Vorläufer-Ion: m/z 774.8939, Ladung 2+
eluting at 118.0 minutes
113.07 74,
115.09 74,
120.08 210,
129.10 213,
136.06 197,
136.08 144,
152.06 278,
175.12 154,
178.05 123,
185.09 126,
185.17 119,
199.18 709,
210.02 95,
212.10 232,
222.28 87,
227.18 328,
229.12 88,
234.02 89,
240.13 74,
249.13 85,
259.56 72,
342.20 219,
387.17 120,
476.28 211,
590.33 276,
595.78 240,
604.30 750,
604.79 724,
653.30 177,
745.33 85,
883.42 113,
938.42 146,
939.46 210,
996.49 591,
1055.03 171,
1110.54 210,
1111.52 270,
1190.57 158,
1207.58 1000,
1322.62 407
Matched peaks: 175.12 -> y1 +R, 476.28 -> y4 +STL, 590.33 -> y5 +N, 939.46 -> y7 +YW, 996.49 -> y8 +G, 1110.54 -> y9 +N, 1207.58 -> y10 +P, 604.30 -> y10^2, 1322.62 -> y11 +D, 227.18 -> b2 +IL, 342.20 -> b3 +D, 1190.57 -> y10-NH3, 595.78 -> y10-NH3^2, 653.30 -> y11-NH3^2, 199.18 -> a2, 212.10 -> internal-PN, 229.12 -> internal-LD, 136.08 -> immonium Y
Proposed sequence: ILDPNGYWNSTLR
Certainty: 99%
Modified residues: none
Chemical formula: C70H105N19O21
Precursor mass error: +0.0 ppm
Explained intensity: 63%
Bond coverage: 8 of 12
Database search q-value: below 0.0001
Species: Staphylococcus aureus
Precursor neutral mass: 1547.773 Da

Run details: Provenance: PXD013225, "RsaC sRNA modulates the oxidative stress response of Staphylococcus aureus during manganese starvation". Organism: Staphylococcus aureus. Sample details: material: cytoplasmic proteins; method: label-free nanoLC-MS/MS. Proteolysis was carried out with trypsin.